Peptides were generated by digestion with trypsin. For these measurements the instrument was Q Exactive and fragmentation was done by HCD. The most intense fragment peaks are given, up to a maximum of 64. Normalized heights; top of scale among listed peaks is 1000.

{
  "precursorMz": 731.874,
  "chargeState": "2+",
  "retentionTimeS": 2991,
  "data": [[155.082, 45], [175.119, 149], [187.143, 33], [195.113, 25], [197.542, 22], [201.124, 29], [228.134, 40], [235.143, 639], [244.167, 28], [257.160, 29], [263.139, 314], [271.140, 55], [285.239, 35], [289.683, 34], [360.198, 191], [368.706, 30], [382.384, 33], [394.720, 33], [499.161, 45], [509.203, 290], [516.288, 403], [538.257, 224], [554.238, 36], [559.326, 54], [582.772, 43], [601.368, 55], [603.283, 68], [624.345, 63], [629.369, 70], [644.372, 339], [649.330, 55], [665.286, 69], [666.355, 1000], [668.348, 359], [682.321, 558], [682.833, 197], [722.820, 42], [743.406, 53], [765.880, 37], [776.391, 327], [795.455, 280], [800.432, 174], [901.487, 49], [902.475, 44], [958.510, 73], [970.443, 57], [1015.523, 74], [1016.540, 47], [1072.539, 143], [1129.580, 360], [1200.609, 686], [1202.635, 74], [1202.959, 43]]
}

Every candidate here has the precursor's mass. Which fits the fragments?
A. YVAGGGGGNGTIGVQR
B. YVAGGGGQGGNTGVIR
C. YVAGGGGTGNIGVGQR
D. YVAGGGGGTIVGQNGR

C, i.e. YVAGGGGTGNIGVGQR. Matched ions (b and y): 8 for A, 8 for B, 13 for C and 9 for D.

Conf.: firm
Annotation: 1200.609 -> y14, 235.143 -> a2, 516.288 -> y5, 1129.580 -> y13, 263.139 -> b2, 360.198 -> y3, 800.432 -> y8, 175.119 -> y1, 1072.539 -> y12, 1015.523 -> y11, 958.510 -> y10, 629.369 -> y6, 743.406 -> y7, 901.487 -> y9, 228.134 -> int(NI)